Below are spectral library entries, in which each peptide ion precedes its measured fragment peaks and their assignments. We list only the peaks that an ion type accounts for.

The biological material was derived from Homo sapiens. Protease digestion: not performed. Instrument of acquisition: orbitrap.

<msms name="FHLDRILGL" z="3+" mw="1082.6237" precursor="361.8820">
<moz>86.097 669.348 120.081 132.102 285.135 952.535 668.409 391.719</moz>
<y>999 295 293 229 171 143 129 118</y>
<annotation>"imm(L/I)" "b5" "imm(F)" "y1" "b2" "b8" "y6-H2O" "b6(2+)"</annotation>
</msms>
Confidence: strong